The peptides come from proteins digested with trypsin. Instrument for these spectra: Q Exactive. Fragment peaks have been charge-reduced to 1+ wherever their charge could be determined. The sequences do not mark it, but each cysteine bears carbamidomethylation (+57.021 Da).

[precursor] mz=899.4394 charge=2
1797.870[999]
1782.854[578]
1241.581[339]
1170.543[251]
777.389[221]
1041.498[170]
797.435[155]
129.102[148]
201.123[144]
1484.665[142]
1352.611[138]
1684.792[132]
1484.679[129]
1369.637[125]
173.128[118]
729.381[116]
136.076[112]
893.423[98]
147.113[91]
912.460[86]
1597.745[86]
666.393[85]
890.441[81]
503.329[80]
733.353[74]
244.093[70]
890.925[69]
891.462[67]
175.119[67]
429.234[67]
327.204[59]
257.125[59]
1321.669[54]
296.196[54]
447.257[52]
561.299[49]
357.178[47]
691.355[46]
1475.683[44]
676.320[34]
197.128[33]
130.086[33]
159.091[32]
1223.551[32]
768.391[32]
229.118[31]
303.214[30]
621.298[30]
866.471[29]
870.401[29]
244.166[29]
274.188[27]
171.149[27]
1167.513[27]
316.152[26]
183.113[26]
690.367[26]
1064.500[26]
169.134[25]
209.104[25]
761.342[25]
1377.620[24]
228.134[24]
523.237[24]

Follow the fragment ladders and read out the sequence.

The neutral mass is 1796.864 Da for the 2+ precursor at m/z 899.4394.

In the y series, reading runs from the C-terminus and begins at water plus a proton (19.018):
y1 147.113: +128.095 = K
y2 303.214: +156.101 = R
y4 503.329: +200.115 = a gap (could be L/I + S, or T + V, in either order)
y5 666.393: +163.064 = Y
y6 797.435: +131.042 = M
y7 912.460: +115.025 = D
y8 1041.498: +129.038 = E
y9 1170.543: +129.045 = E
y10 1241.581: +71.038 = A
y11 1369.637: +128.056 = Q
y12 1484.665: +115.028 = D
y13 1597.745: +113.080 = L/I
y14 1684.792: +87.047 = S
Going from the last y ion to the whole peptide (MH+): 113.08 = L/I

b ladder, read from the N-terminal end, beginning with a proton (1.007):
b2 201.123: +200.116 = a gap (could be L/I + S, or T + V, in either order)
b4 429.234: +228.111 = a gap (could be D + L/I, or E + V, or M + P, in either order)

So far the sequence reads LSLDQAEEDMY(200.115 Da)RK, with masses in place of the unread parts. L stands for leucine or isoleucine, which have the same mass.

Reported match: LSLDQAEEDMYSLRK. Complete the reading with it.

SL accounts for the 200.115 gap (calc. 200.116).
Whole peptide: calculated 1796.861 Da, measured 1796.864.

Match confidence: high
Explained peaks: [(1797.870, "precursor"), (1241.581, "y10"), (1170.543, "y9"), (1041.498, "y8"), (797.435, "y6"), (129.102, "y1-H2O"), (201.123, "b2"), (1484.665, "y12"), (1352.611, "y11-NH3"), (1684.792, "y14"), (1369.637, "y11"), (173.128, "a2"), (136.076, "imm(Y)"), (147.113, "y1"), (912.460, "y7"), (1597.745, "y13"), (666.393, "y5"), (503.329, "y4"), (244.093, "internal DQ"), (890.925, "precursor-NH3 2+"), (429.234, "b4"), (296.196, "b3-H2O"), (357.178, "internal LDQ"), (676.320, "y11-H2O 2+"), (130.086, "y1-NH3"), (229.118, "internal LD"), (303.214, "y2"), (621.298, "y10 2+"), (316.152, "internal SLD"), (183.113, "b2-H2O")]